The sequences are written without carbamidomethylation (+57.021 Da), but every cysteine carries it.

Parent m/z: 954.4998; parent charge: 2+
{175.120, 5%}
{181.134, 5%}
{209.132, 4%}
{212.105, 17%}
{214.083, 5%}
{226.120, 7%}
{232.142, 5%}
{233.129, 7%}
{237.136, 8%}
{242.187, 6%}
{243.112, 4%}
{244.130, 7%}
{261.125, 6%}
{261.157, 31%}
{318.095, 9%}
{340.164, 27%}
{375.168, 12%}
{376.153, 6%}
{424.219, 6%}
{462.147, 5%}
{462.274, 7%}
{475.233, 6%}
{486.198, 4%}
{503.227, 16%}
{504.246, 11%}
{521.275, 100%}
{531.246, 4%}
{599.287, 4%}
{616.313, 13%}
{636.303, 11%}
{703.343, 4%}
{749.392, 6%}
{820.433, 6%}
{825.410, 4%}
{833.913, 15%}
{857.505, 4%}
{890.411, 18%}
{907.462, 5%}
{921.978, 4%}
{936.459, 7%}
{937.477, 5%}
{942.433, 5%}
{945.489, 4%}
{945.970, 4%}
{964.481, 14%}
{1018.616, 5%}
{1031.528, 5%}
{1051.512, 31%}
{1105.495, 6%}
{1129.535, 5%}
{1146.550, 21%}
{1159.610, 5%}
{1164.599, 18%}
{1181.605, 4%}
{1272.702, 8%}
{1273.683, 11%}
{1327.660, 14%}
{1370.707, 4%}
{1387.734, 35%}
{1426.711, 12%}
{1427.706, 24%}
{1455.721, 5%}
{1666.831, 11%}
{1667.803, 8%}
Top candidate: KLPNQYLSGSALDPYNK
Assignment confidence: near certain
Monoisotopic mass: 1906.9789 Da
Backbone bonds with an ion: 13 of 16
Observed mass: 1906.985 Da
Residues whose order the peaks leave open: K1-L2, P3-N4, N16-K17
Labelled peaks: 212.105 is PN internal, 233.129 is PY-28 internal, 242.187 is b2, 243.112 is NQ internal, 244.130 is y2-17, 261.125 is PY internal, 261.157 is y2, 340.164 is PNQ internal, 375.168 is PYN internal, 376.153 is DPY internal, 424.219 is y3, 503.227 is PNQY internal, 504.246 is y4-17, 521.275 is y4, 616.313 is PNQYL internal, 636.303 is y5, 703.343 is PNQYLS internal, 749.392 is y6, 820.433 is y7, 825.410 is y15-17^2, 833.913 is y15^2, 857.505 is b7, 907.462 is y8, 945.489 is parent-18^2, 964.481 is y9, 1051.512 is y10, 1159.610 is b11, 1164.599 is y11, 1272.702 is b12, 1327.660 is y12, 1370.707 is b13-17, 1387.734 is b13, 1455.721 is y13, 1666.831 is y15

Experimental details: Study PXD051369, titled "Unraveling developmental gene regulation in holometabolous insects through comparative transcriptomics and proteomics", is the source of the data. Organism: Bombyx mori. Sample conditions: material: whole animal; time: egg, freshly laid (white); stage: egg. Protein cleavage by trypsin. Fragmentation by HCD; spectra measured on Orbitrap Exploris 480.